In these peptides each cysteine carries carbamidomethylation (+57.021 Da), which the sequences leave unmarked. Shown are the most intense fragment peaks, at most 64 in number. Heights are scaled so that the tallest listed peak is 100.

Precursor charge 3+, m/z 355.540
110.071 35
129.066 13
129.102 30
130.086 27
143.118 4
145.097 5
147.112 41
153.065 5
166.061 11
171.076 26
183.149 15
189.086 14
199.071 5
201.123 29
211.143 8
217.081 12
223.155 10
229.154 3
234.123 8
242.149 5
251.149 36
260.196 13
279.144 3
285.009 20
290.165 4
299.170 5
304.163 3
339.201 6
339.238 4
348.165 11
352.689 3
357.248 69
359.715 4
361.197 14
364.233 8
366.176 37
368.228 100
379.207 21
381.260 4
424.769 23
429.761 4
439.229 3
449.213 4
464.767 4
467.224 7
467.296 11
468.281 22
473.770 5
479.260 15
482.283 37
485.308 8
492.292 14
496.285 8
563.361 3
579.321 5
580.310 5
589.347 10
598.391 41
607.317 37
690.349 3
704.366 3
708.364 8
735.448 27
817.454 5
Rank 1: TDIHLQPLK (almost certain, 99%)
PTMs: none
Chemical formula: C48H81N13O14
Bonds covered: 8 of 8
Source protein: Zinc finger protein 397 (ZNF397, Q8NF99)
Position in protein: 163-171
Precursor neutral mass: 1063.598 Da
Residues the ladder does not order: none
Assigned peaks: y1 at 147.112; y2 at 260.196; y3 at 357.248; y4 at 485.308; y5 at 598.391; y6 at 735.448; y6++ at 368.228; y7++ at 424.769; y8++ at 482.283; b2 at 217.081; b4 at 467.224; b5 at 580.310; b6 at 708.364; y1-H2O at 129.102; y1-NH3 at 130.086; y3-H2O at 339.238; y4-H2O at 467.296; y4-NH3 at 468.281; y6-NH3++ at 359.715; y8-NH3++ at 473.770; b2-H2O at 199.071; b4-H2O at 449.213; b6-H2O at 690.349; a2 at 189.086; a4 at 439.229; internal PL-CO at 183.149; internal PL at 211.143; internal IH-CO at 223.155; internal LQ at 242.149; internal IH at 251.149; internal LQP at 339.201; internal IHL at 364.233; internal DIH at 366.176; internal HLQ at 379.207; internal DIHL at 479.260; internal IHLQ at 492.292; Imm-H at 110.071

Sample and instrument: The origin of the sample is Homo sapiens. Note that fragmentation was by HCD.